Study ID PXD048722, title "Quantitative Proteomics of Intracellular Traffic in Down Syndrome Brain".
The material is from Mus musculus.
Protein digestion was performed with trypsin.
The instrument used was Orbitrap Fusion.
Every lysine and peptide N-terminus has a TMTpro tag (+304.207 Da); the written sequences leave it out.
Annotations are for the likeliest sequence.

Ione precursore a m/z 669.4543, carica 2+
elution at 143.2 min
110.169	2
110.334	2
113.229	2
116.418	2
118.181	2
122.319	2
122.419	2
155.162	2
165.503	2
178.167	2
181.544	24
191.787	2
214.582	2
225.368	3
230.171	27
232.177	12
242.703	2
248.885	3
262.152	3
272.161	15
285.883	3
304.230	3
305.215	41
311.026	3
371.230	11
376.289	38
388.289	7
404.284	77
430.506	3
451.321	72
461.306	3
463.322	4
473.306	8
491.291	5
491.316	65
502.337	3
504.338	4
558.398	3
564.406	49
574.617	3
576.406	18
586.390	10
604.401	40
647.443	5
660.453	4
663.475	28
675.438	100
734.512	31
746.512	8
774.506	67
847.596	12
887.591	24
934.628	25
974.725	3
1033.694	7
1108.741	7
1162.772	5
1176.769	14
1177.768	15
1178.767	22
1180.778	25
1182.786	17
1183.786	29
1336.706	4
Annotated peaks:
ion	m/z
b4	675.438
b1	404.284
y1	451.321
b5	774.506
b2	491.316
y2	564.406
tag ion	305.215
b3	604.401
a1	376.289
y4	734.512
y3	663.475
y6	934.628
b6	887.591
a3	576.406
SIA internal	272.161
y5	847.596
SIAV internal	371.230
b3-H2O	586.390
a5	746.512
b2-H2O	473.306
a4	647.443
parent-H2O 2+	660.453
a2	463.322
Best candidate: VSIAVIK 99%
PTMs: only the fixed ones | Formula: C50[13C]14H114N10[15N]4O15 | Theoretical neutral mass: 1336.8939 Da | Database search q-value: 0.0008 | From protein: Dual specificity mitogen-activated protein kinase kinase 1 (Map2k1, P31938) | Protein positions: 169-175 | Species: Mus musculus | Observed mass: 1336.894 Da | Residues whose order the peaks leave open: none